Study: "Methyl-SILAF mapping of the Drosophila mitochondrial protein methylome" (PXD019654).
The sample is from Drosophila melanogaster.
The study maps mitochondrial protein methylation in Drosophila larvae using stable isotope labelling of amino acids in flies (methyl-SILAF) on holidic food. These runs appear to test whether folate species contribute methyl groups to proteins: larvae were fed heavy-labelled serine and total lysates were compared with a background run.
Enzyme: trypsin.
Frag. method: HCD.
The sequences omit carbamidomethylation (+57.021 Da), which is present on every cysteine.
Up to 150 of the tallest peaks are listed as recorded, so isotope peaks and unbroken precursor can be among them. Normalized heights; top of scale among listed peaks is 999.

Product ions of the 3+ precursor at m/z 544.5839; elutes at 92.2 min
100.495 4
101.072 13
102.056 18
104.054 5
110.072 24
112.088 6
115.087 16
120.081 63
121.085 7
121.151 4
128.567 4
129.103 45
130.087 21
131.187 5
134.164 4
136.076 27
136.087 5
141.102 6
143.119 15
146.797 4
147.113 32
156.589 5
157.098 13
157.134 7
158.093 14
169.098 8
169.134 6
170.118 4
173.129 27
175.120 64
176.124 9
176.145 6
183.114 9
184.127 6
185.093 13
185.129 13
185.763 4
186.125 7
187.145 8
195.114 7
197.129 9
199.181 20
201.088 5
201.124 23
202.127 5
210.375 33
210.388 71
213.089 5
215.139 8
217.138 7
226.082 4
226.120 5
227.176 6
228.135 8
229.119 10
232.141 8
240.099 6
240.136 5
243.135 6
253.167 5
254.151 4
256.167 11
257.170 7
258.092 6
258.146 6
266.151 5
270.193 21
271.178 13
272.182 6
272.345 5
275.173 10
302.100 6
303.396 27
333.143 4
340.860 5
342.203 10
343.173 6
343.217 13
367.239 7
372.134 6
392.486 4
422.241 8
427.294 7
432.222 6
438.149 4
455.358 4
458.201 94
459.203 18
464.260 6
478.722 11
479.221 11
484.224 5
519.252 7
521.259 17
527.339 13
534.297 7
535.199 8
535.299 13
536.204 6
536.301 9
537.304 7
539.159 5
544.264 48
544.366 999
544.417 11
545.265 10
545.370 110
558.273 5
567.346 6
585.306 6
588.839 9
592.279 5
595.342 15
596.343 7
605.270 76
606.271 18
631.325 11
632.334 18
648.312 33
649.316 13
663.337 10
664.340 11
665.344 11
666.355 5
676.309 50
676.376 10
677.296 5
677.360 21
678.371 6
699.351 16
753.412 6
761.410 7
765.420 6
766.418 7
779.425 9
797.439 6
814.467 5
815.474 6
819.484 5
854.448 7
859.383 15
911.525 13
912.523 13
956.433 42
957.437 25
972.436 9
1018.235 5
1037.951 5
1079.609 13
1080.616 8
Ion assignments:
- 147.113: y1
- 275.173: y2
- 422.241: y3
- 585.306: y4
- 699.351: y5
- 859.383: y6
- 956.433: y7
- 478.722: y7^2+
- 343.173: b3
- 458.201: b4
- 605.270: b5
- 676.309: b6
- 129.103: y1-H2O
- 130.087: y1-NH3
- 258.146: y2-NH3
- 648.312: a6
- 302.100: int GED
- 372.134: int PCN
- 438.149: int CNY
- 535.199: int PCNY
- 101.072: Q immonium
- 102.056: E immonium
- 112.088: R-NH3 immonium
- 120.081: F immonium
- 136.076: Y immonium
- 121.085: F immonium isotope
- 459.203: b4 isotope
- 479.221: y7^2+ isotope
- 536.204: int PCNY isotope
- 606.271: b5 isotope
- 649.316: a6 isotope
- 957.437: y7 isotope
Possible peptides:
- RGEDFAPCNYFQK (high, 99%)
Molecular formula: C72H102N20O22S
Calculated monoisotopic mass: 1630.7198 Da
Matched intensity: 24%
Cleavages seen: 10 of 12
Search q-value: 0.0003
Neutral mass: 1630.730 Da